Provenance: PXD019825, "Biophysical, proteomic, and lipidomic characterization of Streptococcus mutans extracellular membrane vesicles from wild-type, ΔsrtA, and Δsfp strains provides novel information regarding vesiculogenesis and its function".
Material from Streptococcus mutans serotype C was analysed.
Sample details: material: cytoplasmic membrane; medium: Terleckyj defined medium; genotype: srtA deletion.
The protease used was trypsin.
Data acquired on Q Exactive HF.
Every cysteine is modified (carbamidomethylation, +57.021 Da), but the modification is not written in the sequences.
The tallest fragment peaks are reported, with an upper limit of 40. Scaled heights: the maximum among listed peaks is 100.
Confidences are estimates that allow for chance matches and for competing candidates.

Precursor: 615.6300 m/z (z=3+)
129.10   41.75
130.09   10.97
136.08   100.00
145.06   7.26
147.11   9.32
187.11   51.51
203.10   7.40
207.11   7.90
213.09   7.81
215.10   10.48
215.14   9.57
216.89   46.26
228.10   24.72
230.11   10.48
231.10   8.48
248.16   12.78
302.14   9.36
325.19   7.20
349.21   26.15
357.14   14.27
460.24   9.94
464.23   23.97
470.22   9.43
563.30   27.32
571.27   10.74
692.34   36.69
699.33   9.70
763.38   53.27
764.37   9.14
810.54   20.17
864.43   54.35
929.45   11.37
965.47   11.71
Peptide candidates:
1. SGTELTQYTTAEVDTTK | 99%
Modifications: none; Formula: C77H125N19O33; Calculated monoisotopic mass: 1843.8687 Da; Mass error: -0.3 ppm; Matched intensity: 84%; Backbone bonds with an ion: 10 of 16; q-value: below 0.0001; Neutral mass: 1843.868 Da
Matched peaks:
- imm. Y, 136.08
- y8, 864.43
- y7, 763.38
- int VD-CO, 187.11
- y1-H2O, 129.10
- y6, 692.34
- y5, 563.30
- y3, 349.21
- b3-H2O, 228.10
- y4, 464.23
- b4-H2O, 357.14
- y2, 248.16
- y9, 965.47
- y1-NH3, 130.09
- b6-H2O, 571.27
- int VD, 215.10
- int TQ, 230.11
- b7-H2O, 699.33
- int LT, 215.14
- b5-H2O, 470.22
- int TAE, 302.14
- y1, 147.11
- int TE, 231.10
- int TE-H2O, 213.09
- int TT, 203.10
- b2, 145.06